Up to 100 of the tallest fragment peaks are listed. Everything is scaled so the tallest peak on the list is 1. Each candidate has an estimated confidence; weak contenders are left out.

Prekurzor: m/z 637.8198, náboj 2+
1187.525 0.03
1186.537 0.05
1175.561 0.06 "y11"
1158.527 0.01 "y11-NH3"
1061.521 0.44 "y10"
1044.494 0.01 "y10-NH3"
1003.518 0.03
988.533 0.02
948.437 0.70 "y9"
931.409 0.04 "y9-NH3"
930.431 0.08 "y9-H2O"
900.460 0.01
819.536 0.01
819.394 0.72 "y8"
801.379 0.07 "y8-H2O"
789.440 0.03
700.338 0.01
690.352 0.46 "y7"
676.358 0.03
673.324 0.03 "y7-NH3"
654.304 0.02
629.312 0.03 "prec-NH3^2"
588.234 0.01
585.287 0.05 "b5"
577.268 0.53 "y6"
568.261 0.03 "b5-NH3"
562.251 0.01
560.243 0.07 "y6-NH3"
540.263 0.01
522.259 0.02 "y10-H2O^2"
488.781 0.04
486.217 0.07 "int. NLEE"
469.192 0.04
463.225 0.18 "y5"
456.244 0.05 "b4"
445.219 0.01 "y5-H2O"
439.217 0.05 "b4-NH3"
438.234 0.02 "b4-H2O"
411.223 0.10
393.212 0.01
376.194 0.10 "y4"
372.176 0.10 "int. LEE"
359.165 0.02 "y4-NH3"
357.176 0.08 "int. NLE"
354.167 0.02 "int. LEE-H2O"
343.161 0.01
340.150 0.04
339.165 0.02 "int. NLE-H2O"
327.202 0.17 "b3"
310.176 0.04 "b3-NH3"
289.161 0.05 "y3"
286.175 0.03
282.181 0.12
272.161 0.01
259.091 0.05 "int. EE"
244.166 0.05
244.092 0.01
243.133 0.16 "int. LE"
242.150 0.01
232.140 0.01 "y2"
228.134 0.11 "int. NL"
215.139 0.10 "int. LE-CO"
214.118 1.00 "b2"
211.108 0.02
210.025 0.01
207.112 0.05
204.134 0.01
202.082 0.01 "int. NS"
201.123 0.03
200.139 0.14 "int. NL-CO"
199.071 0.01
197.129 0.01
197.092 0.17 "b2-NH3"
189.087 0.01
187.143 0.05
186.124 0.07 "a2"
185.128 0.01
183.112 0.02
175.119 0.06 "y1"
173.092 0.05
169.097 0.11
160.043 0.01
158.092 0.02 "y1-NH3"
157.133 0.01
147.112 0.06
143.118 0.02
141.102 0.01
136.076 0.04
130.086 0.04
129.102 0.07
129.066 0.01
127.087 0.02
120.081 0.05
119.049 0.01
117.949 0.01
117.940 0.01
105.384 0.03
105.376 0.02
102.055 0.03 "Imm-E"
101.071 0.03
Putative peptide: VNLEEINSSGGR
Estimated probability: 99%
PTMs: none
Chemical formula: C51H87N17O21
Calculated mass: 1273.6262 Da
Precursor mass error: -0.9 ppm
Bonds covered: 11 of 11
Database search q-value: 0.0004
Residues the ladder does not order: none

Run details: The study's record names Dictyostelium discoideum and Salmonella enterica subsp. enterica serovar Typhimurium str. 14028S. Recorded for this sample: fraction: gel slice 3. Digestion protease: trypsin. Instrument = Q Exactive; fragmentation = HCD.